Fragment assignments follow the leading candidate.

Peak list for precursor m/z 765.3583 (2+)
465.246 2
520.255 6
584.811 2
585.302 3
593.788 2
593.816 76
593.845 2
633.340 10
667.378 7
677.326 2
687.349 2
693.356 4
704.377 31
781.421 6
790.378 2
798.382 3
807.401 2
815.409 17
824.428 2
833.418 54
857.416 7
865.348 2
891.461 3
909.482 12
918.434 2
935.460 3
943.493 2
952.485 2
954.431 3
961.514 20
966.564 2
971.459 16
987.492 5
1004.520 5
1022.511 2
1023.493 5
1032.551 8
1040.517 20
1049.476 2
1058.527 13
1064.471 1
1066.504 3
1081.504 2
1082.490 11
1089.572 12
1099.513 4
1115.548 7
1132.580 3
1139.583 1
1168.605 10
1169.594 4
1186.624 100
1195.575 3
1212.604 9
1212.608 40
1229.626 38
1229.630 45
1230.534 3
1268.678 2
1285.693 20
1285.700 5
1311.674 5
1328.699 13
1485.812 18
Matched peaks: y8 971.459, y9-NH3 1082.490, y7 857.416, y9 1099.513, y10 1230.534, y8-NH3 954.431, y6-NH3 677.326, y9-H2O 1081.504
Top hit: DLAMQNYQSNFAK (probable)
PTMs: none
Formula: C66H100N18O22S
Intensity explained: 7%
Cleavages seen: 4 of 12
Observed mass: 1528.702 Da
Order not fixed by the main ion series: D1-A3, Y7-K13

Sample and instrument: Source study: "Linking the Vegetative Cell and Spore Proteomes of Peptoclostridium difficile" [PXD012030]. Sampled organism(s): Clostridioides difficile 630. The study compares the proteomes of Peptoclostridium difficile vegetative cells and spores. 15N-labelled vegetative cells are mixed with unlabelled spores for relative quantification of proteins shared or specific to each cell form. Sample conditions: strain: 630; method: 15N metabolic labelling; ZIC-HILIC fractionation; nanoLC FT-ICR MS/MS. The protein sample was treated with trypsin for digestion.